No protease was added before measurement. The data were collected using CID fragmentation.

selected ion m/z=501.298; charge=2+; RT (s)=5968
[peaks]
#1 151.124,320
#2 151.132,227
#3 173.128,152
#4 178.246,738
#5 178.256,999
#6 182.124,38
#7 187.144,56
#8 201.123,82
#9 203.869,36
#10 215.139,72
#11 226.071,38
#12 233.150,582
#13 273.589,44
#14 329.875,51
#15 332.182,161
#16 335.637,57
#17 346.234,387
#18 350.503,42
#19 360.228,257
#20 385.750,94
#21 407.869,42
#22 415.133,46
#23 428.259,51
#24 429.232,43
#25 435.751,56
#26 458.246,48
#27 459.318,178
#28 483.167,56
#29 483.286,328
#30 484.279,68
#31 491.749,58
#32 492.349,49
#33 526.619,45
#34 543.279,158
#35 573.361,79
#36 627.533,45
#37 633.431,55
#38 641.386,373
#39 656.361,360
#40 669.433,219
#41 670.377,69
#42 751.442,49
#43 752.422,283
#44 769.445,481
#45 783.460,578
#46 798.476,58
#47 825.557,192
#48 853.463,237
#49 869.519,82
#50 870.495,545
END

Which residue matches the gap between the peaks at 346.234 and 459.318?
The difference is 113.084, which corresponds to leucine or isoleucine (L/I), residue mass 113.084.

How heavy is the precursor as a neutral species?
Evaluating 2 × (m/z − 1.00728) gives 1000.581 Da.

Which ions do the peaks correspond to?
a2: 173.128
b2: 201.123
y2-H2O: 215.139
y2: 233.150
y3: 346.234
b4: 429.232
y4: 459.318
b5: 543.279
y5: 573.361
b6: 656.361
y6-H2O: 670.377
b7-H2O: 751.442
b7-NH3: 752.422
b7: 769.445
y7-H2O: 783.460
b8-NH3: 853.463
b8: 870.495

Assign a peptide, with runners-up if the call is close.
SLLDNLLTI, probability 0.99

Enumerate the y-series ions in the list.
y2, y3, y4 and y5.

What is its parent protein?
Rotatin (RTTN, Q86VV8), residues 1619 to 1627.

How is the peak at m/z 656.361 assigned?
m/z 656.361 = b6; the first 6 residues (SLLDNL), charge 1+.

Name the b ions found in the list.
b2, b4, b5, b6, b7 and b8.